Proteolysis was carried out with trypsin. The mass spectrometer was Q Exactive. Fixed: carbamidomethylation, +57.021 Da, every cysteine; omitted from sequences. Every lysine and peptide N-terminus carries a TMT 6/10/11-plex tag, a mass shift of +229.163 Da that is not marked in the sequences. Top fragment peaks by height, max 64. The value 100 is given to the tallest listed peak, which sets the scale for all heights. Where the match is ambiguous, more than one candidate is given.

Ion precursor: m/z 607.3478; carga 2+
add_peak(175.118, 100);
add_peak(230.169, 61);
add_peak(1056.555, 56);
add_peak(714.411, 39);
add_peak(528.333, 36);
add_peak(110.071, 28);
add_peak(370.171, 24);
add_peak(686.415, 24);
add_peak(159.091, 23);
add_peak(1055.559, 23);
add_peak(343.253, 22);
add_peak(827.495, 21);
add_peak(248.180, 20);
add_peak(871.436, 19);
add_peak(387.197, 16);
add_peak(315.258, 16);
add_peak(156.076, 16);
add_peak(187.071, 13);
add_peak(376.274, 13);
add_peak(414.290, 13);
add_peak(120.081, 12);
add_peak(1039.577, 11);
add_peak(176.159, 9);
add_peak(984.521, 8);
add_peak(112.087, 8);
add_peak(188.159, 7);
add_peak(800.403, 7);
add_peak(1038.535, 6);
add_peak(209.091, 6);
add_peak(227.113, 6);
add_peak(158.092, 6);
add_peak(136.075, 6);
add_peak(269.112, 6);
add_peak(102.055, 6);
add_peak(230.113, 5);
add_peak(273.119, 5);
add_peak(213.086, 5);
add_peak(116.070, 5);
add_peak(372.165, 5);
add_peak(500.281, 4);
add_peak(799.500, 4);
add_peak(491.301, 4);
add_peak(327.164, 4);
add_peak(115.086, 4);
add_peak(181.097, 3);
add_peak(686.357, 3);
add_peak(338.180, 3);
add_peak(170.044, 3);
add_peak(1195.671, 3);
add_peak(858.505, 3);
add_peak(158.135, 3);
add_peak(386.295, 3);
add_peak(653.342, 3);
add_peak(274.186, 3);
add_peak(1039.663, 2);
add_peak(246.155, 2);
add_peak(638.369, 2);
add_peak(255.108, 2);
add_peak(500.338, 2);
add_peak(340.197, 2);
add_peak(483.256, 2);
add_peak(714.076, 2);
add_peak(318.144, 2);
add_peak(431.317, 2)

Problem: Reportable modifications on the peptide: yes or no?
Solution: The answer is no.

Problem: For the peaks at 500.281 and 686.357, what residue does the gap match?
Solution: The observed gap, 186.076, agrees with the residue mass of tryptophan (W), 186.079.

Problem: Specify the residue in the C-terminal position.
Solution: Arginine (R)

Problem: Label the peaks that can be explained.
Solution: R-NH3 immonium (112.087); y1-NH3+ (158.092); W immonium (159.091); y1+ (175.118); internal PD (213.086); intact tag (230.169); y2-NH3+ (273.119); a1+ (315.258); b1+ (343.253); y3-NH3+ (370.171); internal ANW (372.165); a2+ (386.295); y3+ (387.197); b2+ (414.290); y4-NH3+ (483.256); y4+ (500.281); a3+ (500.338); b3+ (528.333); y5+ (686.357); a4+ (686.415); b4+ (714.411); a5+ (799.500); y6+ (800.403); b5+ (827.495); y7+ (871.436); b7+ (1039.577)

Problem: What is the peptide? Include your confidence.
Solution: LANWLPDR (0.99)

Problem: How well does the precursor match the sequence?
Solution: Taking 607.3482 as the calculated m/z, the error equals -0.6 ppm.

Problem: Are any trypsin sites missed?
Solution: No site was missed.

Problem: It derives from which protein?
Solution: TBC1 domain family member 24 (NEMVEDRAFT_v1g245294, A7SHF6), residues 371 to 378.

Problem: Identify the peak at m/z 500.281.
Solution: m/z 500.281 is labelled y4+, which refers to the last 4 residues (LPDR), charge 1+.